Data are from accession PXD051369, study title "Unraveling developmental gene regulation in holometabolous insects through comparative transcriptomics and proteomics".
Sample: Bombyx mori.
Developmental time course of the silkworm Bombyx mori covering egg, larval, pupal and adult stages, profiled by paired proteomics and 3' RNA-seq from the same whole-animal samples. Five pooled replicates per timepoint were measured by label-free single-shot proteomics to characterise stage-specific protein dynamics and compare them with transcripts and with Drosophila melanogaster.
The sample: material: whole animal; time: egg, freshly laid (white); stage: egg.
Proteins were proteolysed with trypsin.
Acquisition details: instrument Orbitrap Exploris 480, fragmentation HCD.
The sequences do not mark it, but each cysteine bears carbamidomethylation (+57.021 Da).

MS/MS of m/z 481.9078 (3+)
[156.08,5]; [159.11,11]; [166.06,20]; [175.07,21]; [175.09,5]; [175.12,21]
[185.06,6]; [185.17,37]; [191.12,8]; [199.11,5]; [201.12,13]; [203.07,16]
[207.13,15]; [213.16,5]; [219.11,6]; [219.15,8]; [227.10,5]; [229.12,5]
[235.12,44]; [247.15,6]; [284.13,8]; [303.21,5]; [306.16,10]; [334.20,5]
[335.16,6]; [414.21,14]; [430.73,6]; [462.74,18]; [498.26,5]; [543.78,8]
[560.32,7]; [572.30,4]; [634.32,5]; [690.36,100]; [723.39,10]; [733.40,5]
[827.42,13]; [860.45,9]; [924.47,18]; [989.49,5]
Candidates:
* DSVFAPHPK[Formyl]FDR: highly likely, 85%
Monoisotopic mass: 1442.6943 Da; Precursor mass error: +5.1 ppm; Explained intensity: 64%; Bond coverage: 7 of 11; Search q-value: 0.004; Observed mass: 1442.702 Da
Identified fragments:
[156.08,5] "?"; [159.11,11] "?"; [166.06,20] "?"; [175.07,21] "a2"; [175.09,5] "?"; [175.12,21] "y1"
[185.06,6] "b2-H2O"; [185.17,37] "?"; [191.12,8] "?"; [199.11,5] "?"; [201.12,13] "?"; [203.07,16] "b2"
[207.13,15] "internal PH-CO"; [213.16,5] "?"; [219.11,6] "y3++"; [219.15,8] "internal VF-CO"; [227.10,5] "?"; [229.12,5] "?"
[235.12,44] "internal PH"; [247.15,6] "internal VF"; [284.13,8] "b3-H2O"; [303.21,5] "?"; [306.16,10] "internal APH"; [334.20,5] "?"
[335.16,6] "?"; [414.21,14] "y6++"; [430.73,6] "?"; [462.74,18] "y7++"; [498.26,5] "y8++"; [543.78,8] "?"
[560.32,7] "?"; [572.30,4] "?"; [634.32,5] "?"; [690.36,100] "y5"; [723.39,10] "?"; [733.40,5] "?"
[827.42,13] "y6"; [860.45,9] "?"; [924.47,18] "y7"; [989.49,5] "b9-H2O"